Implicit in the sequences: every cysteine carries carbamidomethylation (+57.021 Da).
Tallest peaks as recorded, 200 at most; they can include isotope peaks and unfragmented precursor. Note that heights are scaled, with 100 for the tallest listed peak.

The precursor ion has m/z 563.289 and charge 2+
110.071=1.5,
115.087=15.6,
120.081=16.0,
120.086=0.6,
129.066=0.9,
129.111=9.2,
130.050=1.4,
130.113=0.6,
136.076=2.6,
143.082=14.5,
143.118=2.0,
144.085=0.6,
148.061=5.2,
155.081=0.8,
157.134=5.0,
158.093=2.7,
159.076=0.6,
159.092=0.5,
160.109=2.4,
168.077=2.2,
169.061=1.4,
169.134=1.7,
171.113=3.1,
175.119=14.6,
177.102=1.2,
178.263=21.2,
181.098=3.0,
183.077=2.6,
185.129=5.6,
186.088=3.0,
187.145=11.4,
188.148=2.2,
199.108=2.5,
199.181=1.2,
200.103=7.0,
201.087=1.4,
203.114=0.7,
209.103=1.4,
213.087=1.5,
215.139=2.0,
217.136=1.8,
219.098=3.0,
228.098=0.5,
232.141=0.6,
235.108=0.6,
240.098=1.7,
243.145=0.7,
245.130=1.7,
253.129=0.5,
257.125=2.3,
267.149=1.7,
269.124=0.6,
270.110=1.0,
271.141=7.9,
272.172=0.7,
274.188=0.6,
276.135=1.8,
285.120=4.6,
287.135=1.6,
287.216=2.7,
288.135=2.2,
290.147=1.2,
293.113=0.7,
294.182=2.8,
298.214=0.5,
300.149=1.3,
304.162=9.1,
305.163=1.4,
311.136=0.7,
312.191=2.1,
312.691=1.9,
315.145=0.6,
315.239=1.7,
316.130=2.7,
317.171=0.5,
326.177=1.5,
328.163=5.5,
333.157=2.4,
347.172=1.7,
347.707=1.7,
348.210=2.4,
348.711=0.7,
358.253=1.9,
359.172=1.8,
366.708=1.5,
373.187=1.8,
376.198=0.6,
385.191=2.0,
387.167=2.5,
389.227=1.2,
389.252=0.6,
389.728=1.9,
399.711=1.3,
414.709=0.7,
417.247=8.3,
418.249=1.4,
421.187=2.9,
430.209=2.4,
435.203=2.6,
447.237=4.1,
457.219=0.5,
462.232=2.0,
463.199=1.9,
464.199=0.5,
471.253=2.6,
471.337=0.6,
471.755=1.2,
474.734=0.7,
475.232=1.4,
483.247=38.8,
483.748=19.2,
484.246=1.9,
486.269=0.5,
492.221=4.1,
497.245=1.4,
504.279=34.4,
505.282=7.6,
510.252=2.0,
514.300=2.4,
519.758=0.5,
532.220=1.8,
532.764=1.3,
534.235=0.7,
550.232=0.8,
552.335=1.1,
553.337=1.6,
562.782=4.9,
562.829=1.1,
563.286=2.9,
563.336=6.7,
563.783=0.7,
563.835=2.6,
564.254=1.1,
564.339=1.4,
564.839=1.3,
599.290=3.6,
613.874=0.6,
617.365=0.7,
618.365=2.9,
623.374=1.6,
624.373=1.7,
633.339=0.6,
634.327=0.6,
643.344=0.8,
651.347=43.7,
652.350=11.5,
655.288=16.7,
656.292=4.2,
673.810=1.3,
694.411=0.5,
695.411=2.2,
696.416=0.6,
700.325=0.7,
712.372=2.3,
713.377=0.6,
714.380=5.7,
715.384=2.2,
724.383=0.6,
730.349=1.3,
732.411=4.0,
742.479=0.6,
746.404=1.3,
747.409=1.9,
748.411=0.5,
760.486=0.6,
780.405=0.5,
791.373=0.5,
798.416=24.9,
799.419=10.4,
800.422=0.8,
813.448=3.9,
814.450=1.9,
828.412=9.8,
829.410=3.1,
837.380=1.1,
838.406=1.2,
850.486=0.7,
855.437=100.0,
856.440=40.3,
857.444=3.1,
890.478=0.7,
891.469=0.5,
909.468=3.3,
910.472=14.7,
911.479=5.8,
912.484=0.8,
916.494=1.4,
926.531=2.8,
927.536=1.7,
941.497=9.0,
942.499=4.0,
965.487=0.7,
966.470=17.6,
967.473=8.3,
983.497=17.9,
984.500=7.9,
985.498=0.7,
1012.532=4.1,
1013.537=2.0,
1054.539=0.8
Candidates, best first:
#1 AAQGFFSIER (confidence 99%)
Explained intensity: 60% | Bond coverage: 9 of 9 | Source protein: Chaperone protein DnaJ (dnaJ, Q2KDW7) | Taxon: Rhizobium etli
Fragment ions:
- 855.437: y7
- 651.347: y5
- 856.440: y7 isotope
- 483.247: y8-H2O^2
- 504.279: y4
- 798.416: y6
- 483.748: y8-H2O^2 isotope
- 983.497: y8
- 966.470: y8-NH3
- 120.081: immonium F
- 115.087: a2
- 175.119: y1
- 143.082: b2
- 652.350: y5 isotope
- 799.419: y6 isotope
- 304.162: y2
- 417.247: y3
- 967.473: y8-NH3 isotope
- 984.500: y8 isotope
- 271.141: b3
- 505.282: y4 isotope
- 200.103: int(AQ)
- 328.163: b4
- 447.237: a5
- 857.444: y7 2nd isotope
- 186.088: int(QG)
- 563.286: precursor^2
- 158.093: y1-NH3
- 333.157: int(QGF)
- 257.125: int(AQG)
- 484.246: y8-H2O^2 2nd isotope
- 287.135: y2-NH3
- 326.177: y5^2
- 475.232: b5
- 305.163: y2 isotope
- 418.249: y3 isotope
- 399.711: y6^2
- 838.406: y7-NH3
- 800.422: y6 2nd isotope
- 1054.539: y9
- 563.783: precursor^2 isotope
- 985.498: y8 2nd isotope
- 965.487: y8-H2O
- 311.136: b4-NH3
- 243.145: a3
- 634.327: y5-NH3
- 144.085: b2 isotope
- 235.108: int(FS)
- 633.339: y5-H2O
- 780.405: y6-H2O
- 486.269: y4-H2O
- 317.171: y5-H2O^2
- 253.129: b3-H2O
- 457.219: b5-H2O

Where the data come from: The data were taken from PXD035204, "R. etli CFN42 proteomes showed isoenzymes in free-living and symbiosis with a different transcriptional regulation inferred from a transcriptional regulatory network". The sample under study is from Rhizobium etli CFN 42. The sample: strain: CFN42; material: free-living cells; setting: free-living culture; time: 6 h growth; medium: minimal medium with ammonium chloride and succinate. The enzyme used for digestion was trypsin. Instrument = LTQ; fragmentation = HCD.